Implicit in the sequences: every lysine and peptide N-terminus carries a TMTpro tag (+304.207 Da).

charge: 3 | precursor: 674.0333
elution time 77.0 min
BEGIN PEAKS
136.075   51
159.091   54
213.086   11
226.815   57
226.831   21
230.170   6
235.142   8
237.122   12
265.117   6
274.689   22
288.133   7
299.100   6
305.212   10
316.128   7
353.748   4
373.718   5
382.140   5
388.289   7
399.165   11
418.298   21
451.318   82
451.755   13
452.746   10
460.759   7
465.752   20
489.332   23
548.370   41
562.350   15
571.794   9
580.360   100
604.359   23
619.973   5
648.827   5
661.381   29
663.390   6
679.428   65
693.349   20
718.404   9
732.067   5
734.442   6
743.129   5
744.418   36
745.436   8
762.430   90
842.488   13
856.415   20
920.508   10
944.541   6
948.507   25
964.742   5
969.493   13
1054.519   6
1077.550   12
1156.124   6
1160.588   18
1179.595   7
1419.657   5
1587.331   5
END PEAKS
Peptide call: LAN(deam)GTWETYVEK (0.99)
PTMs: deamidation on N3
Elemental formula: C80[13C]14H144N16[15N]4O28
Calculated monoisotopic mass: 2019.0810 Da
Precursor mass error: -1.5 ppm
Matched intensity: 64%
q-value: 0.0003
Organism: Bdellovibrio bacteriovorus
Order not shown by the fragments: none
Fragment assignments: 136.075 = immonium Y; 159.091 = immonium W; 237.122 = int(TY-CO); 265.117 = int(TY); 288.133 = int(TW); 305.212 = intact tag; 316.128 = int(WE); 418.298 = b1; 451.318 = y1; 489.332 = b2; 562.350 = y2-H2O; 580.360 = y2; 604.359 = b3; 661.381 = b4; 679.428 = y3; 744.418 = b5-H2O; 762.430 = b5; 842.488 = y4; 920.508 = a6; 948.507 = b6; 1077.550 = b7; 1160.588 = b8-H2O

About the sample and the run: enzyme=trypsin. Acquired on Orbitrap Fusion Lumos.